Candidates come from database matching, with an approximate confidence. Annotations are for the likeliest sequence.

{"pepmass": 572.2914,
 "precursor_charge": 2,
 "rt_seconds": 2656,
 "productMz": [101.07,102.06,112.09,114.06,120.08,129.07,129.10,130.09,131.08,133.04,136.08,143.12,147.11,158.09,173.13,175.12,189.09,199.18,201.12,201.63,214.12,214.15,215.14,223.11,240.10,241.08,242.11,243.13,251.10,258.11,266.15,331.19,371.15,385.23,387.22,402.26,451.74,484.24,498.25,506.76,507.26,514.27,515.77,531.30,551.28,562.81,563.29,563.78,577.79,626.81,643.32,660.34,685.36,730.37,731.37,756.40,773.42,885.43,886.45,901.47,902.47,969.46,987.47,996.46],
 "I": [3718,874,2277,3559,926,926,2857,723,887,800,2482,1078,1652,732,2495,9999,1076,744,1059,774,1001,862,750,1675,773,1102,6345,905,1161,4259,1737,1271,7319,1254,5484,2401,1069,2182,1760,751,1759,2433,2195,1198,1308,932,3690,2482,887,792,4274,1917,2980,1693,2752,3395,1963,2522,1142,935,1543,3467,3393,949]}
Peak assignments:
* 175.12 = y(1) +R
* 402.26 = y(3) +AR
* 531.30 = y(4) +E
* 266.15 = y(4)^2
* 660.34 = y(5) +E
* 773.42 = y(6) +L
* 387.22 = y(6)^2
* 902.47 = y(7) +E
* 451.74 = y(7)^2
* 515.77 = y(8)^2 +Q
* 114.06 = b(1) +[Acetyl]-A
* 242.11 = b(2) +Q
* 371.15 = b(3) +E
* 484.24 = b(4) +L
* 969.46 = b(8)
* 158.09 = y(1)-17
* 385.23 = y(3)-17
* 514.27 = y(4)-17
* 643.32 = y(5)-17
* 756.40 = y(6)-17
* 506.76 = y(8)-18^2
* 507.26 = y(8)-17^2
* 214.12 = a(2)
* 563.29 = precursor-18^2
* 563.78 = precursor-17^2
* 215.14 = internal EL-28
* 240.10 = internal QE-18
* 243.13 = internal EL
* 258.11 = internal QE
* 101.07 = Q immonium
* 102.06 = E immonium
* 112.09 = R-17 immonium
Top candidate: [Acetyl]-AQELEEARR [firm]
Molecular formula: C46H78N16O18
Calculated monoisotopic mass: 1142.5680 Da
Precursor error: +0.2 ppm
Intensity explained: 65%
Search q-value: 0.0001
From protein: D-isomer specific 2-hydroxyacid dehydrogenase NAD-binding domain-containing protein (AXG93_3384s1180, A0A176WFG2)
Organism: Marchantia polymorpha

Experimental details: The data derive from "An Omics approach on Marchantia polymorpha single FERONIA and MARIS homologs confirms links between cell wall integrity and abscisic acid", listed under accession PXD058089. Material from Marchantia polymorpha was analysed. The study compares Marchantia polymorpha knock-down mutants of the FERONIA homolog (Mpfer-1) and the MARIS homolog (Mpmri-1) with wild-type Tak-1 and Tak-2 by transcriptomics and proteomics. It asks how these cell wall integrity components regulate defense and abscisic acid responses. Sample details: run type: fraction series; material: thallus with rhizoids; pooled conditions: Tak-1, Tak-2, Mpfer-1, Mpmri-1; extract: strong cation exchange fractionation; fraction: SCX fraction 5. The sample was digested using trypsin. Instrument: Q Exactive Plus; fragmentation: HCD.